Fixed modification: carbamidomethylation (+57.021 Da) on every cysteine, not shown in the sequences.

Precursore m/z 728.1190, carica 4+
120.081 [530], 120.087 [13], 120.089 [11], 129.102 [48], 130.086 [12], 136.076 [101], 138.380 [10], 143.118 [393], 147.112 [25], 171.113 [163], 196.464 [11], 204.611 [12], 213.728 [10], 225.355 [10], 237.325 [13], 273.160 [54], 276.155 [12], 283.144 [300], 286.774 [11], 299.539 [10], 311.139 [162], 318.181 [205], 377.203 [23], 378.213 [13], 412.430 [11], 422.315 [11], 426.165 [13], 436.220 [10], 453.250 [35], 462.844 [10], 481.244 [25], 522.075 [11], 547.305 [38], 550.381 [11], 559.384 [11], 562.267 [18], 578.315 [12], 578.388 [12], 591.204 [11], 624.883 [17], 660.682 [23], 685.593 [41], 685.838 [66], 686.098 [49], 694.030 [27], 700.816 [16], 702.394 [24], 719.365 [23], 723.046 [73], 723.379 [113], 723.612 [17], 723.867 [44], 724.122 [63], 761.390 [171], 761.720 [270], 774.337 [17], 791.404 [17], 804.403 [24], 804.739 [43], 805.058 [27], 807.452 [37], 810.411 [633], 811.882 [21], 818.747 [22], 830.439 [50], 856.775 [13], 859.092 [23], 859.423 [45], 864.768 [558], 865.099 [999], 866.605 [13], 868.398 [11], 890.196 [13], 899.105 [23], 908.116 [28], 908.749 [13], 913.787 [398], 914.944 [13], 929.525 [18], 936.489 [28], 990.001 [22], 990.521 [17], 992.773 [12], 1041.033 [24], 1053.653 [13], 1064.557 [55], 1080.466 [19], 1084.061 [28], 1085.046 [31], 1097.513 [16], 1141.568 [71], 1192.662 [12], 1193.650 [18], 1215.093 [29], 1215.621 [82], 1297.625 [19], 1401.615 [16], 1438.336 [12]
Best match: GLFYFDSTYRPCPLKQEFIGITEK [99%]
PTMs: only the fixed ones
Calculated monoisotopic mass: 2908.4470 Da
Precursor error: -0.0 ppm
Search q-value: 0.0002
Protein: Pre-mRNA-splicing factor brr2 (brr2, Q9UT24)
Species: Schizosaccharomyces pombe
Measured neutral mass: 2908.447 Da
Residues the ladder does not order: G1-L2, T8-R10, P11-L14, F18-I19, G20-I21
Peak identities:
m/z 865.099: y21^3+ iso1
m/z 810.411: y20^3+
m/z 864.768: y21^3+
m/z 120.081: Imm-F
m/z 913.787: y22^3+
m/z 143.118: a2
m/z 283.144: int FY-CO
m/z 761.720: y19^3+ iso1
m/z 318.181: b3
m/z 761.390: y19^3+
m/z 171.113: b2
m/z 311.139: int FY
m/z 723.379: y18^3+ iso1
m/z 136.076: Imm-Y
m/z 723.046: y18^3+
m/z 1141.568: y19^2+
m/z 685.838: y22^4+ iso1
m/z 724.122: prec-NH3^4+ iso1
m/z 1064.557: y9
m/z 830.439: y14^2+
m/z 129.102: y1-H2O
m/z 723.867: prec-NH3^4+
m/z 685.593: y22^4+
m/z 547.305: y5
m/z 807.452: y7
m/z 453.250: a4
m/z 1215.093: y20^2+
m/z 1084.061: y18^2+
m/z 936.489: y8
m/z 694.030: y17^3+
m/z 147.112: y1
m/z 481.244: b4
m/z 377.203: y3
m/z 723.612: prec-H2O^4+
m/z 426.165: int YFD
m/z 914.944: b15-NH3^2+
m/z 1192.662: y10
m/z 276.155: y2
m/z 130.086: y1-NH3

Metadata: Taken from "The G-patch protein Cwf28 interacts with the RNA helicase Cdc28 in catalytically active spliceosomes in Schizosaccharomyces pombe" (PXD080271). The sample derives from Schizosaccharomyces pombe. Sample conditions: strain: h- cwf28-TAP::KanMX4; genotype: Cwf28 C-terminally TAP-tagged; material: tandem affinity purification eluate from cells; treatment: bait: Cwf28-TAP; medium: YE + 5S, 32 °C; extract: tandem affinity purification, tryptic digest. Digestion: trypsin. Peptides were fragmented with HCD and the spectra were recorded on LTQ Orbitrap Elite.